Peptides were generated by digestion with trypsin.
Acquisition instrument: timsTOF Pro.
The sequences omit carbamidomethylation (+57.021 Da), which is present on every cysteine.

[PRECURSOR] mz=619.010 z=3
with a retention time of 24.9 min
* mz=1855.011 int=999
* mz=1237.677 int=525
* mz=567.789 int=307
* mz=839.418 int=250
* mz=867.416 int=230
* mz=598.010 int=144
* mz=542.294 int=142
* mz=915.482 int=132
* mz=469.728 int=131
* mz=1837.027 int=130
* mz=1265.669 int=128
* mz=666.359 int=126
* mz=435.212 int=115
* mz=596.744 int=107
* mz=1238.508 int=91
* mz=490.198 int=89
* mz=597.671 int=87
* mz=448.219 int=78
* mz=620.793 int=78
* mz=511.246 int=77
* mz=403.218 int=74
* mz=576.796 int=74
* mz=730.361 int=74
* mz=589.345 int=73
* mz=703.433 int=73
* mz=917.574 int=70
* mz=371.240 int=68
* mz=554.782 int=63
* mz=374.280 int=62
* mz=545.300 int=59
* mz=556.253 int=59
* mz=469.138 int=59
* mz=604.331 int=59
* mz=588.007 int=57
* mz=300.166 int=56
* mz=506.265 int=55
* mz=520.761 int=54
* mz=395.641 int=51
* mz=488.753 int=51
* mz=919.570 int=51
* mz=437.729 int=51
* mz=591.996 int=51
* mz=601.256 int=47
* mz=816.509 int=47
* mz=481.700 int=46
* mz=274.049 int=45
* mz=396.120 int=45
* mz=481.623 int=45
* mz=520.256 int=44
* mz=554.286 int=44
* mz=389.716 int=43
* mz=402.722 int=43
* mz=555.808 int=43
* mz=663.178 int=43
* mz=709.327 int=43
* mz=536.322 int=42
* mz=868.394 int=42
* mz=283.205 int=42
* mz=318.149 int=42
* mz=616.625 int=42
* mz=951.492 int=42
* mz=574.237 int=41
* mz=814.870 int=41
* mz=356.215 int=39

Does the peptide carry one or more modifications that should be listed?
Yes - oxidation on M5.

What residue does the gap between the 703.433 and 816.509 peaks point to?
The spacing of 113.076 matches leucine or isoleucine (L/I), whose residue mass is 113.084.

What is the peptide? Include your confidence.
TIRPM[Oxidation]DHATILESVKK
Assignment confidence: very high, 99%

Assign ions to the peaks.
- b3, 371.240
- y3, 374.280
- b8^2+, 469.728
- b9-H2O^2+, 511.246
- b9^2+, 520.256
- b9^2+ isotope, 520.761
- b10-H2O^2+, 567.789
- b10^2+, 576.796
- b6-CH4SO, 666.359
- y6, 703.433
- b6, 730.361
- y7, 816.509
- a7, 839.418
- b7, 867.416
- y8, 917.574
- a11, 1237.677
- b11, 1265.669
- prec, 1855.011

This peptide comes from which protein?
Pyruvate dehydrogenase E1 component subunit beta (CCNA_01800, A0A0H3C950), residues 362 to 377.